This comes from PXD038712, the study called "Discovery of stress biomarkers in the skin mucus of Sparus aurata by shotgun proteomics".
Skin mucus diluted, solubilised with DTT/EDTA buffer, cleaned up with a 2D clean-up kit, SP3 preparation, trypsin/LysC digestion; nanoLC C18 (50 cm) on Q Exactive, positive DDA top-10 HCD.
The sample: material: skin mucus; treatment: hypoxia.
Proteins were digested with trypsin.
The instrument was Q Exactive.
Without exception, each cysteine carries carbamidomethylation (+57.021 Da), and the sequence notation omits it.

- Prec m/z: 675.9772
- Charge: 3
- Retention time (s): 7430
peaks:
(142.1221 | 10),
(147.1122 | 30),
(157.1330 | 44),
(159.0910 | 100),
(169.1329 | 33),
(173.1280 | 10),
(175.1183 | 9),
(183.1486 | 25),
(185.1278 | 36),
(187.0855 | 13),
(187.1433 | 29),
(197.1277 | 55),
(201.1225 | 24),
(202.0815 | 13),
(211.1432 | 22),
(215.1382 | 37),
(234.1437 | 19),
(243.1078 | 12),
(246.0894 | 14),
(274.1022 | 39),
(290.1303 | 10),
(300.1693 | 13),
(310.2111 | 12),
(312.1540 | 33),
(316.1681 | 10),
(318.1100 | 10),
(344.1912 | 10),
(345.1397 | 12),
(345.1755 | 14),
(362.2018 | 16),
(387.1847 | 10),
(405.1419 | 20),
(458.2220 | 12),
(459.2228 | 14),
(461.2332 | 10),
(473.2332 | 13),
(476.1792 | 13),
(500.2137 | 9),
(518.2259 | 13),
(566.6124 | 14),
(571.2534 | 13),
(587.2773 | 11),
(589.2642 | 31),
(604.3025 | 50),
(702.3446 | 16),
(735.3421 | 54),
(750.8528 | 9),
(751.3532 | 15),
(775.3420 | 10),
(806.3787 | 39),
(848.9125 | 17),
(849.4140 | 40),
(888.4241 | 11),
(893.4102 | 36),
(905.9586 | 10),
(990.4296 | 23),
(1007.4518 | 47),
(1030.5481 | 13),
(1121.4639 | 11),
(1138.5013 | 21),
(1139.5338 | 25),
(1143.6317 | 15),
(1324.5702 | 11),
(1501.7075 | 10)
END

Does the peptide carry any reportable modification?
Modifications to report: none.

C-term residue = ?
Lysine, K.

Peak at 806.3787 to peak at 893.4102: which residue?
Observed difference: 87.0315. Matching residue: serine (S). Residue mass: 87.0320.

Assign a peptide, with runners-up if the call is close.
{"LASDAMIWMNSAMNQQSK": "secure, 99%"}

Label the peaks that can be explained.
{"159.0910": "immonium W", "735.3421": "y_6", "604.3025": "y_5", "1007.4518": "y_9", "157.1330": "a_2", "274.1022": "int. ASD", "806.3787": "y_7", "185.1278": "b_2", "893.4102": "y_8", "589.2642": "b_6", "147.1122": "y_1", "990.4296": "y_9-NH3", "1138.5013": "y_10", "405.1419": "int. SDAM", "234.1437": "y_2", "702.3446": "b_7", "362.2018": "y_3", "345.1755": "y_3-NH3", "246.0894": "int. MN", "571.2534": "b_6-H2O", "300.1693": "int. IW", "202.0815": "int. NS", "473.2332": "y_4-NH3", "458.2220": "b_5", "345.1397": "int. ASDA", "243.1078": "int. NQ", "1121.4639": "y_10-NH3", "587.2773": "y_5-NH3", "1324.5702": "y_11", "888.4241": "b_8", "387.1847": "b_4", "318.1100": "int. DAM", "316.1681": "int. AMI", "344.1912": "y_3-H2O"}